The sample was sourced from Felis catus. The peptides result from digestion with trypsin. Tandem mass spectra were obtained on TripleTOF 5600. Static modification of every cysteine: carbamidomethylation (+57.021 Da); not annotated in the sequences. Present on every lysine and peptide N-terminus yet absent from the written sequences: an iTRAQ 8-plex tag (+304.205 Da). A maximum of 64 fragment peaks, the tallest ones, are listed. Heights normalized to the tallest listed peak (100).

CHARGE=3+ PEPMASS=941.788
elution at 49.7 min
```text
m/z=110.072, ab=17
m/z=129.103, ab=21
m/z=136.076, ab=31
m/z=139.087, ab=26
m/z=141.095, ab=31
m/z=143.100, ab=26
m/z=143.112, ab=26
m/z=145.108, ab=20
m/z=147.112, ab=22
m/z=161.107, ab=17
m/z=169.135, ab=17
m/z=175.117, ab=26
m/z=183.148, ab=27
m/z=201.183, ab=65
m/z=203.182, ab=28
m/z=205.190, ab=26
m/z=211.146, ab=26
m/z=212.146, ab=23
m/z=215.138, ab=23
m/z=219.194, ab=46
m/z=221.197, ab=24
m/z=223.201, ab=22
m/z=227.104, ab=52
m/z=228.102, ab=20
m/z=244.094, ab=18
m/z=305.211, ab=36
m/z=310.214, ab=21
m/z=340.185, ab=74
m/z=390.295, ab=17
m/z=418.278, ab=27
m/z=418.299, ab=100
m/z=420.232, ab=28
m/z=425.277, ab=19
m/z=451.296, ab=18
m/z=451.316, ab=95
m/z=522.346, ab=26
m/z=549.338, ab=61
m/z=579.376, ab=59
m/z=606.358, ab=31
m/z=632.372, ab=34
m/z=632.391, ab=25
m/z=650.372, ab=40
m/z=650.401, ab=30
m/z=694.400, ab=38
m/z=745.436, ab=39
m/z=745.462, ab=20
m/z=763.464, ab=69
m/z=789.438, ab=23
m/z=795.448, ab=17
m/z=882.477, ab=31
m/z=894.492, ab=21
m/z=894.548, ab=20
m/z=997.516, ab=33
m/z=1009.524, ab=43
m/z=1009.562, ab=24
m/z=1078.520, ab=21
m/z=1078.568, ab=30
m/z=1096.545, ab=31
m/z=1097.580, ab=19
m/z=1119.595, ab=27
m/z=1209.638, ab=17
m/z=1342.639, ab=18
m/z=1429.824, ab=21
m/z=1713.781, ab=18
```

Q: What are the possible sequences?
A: LMTIMDSMNDQELDSTDGAK
Confidence in the match: near certain

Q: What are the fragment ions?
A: 244.094 is int DGA, 305.211 is whole tag, 390.295 is a1, 418.299 is b1, 451.316 is y1, 522.346 is y2, 549.338 is b2, 579.376 is y3, 632.372 is b3-H2O, 694.400 is y4, 745.462 is b4-H2O, 763.464 is b4, 795.448 is y5, 882.477 is y6, 894.492 is b5, 997.516 is y7, 1009.524 is b6, 1078.568 is b7-H2O, 1713.781 is b12

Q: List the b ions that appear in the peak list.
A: b1, b2, b4, b5, b6 and b12.

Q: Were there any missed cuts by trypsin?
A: No missed sites.